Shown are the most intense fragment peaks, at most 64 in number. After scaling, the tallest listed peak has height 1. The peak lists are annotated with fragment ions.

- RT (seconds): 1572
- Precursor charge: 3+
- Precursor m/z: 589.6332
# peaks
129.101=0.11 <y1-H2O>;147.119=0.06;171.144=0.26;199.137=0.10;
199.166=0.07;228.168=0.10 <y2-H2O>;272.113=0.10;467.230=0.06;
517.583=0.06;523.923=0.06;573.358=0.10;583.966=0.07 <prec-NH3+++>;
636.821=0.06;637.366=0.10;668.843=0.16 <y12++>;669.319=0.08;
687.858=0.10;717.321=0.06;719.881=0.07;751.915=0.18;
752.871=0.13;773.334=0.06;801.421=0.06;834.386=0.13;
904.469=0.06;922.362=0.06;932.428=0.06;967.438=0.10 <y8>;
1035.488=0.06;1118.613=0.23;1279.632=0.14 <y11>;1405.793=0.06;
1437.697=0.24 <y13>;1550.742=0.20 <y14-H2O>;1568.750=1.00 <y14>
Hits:
* VVMTGPSKDNTPM(+15.99)FVK (0.90)
Mods: oxidation on M13; Molecular formula: C77H127N19O24S2; Explained intensity: 46%; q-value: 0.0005; Source protein: Glyceraldehyde-3-phosphate dehydrogenase A (gapA, P0A9B4); Organism: Escherichia coli; Neutral mass: 1765.878 Da; Stretches of unproven order: P6-K8, D9-K16

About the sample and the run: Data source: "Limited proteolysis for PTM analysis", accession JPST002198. A mycobacterial DNA-binding protein with a long lysine-rich intrinsically disordered region was analysed for post-translational modifications by limited trypsin proteolysis. The native mycobacterial protein was compared with a recombinant version expressed in E. coli, which lacked the lysine methylation. The proteins had been digested by trypsin. Which instrument? TripleTOF 5600.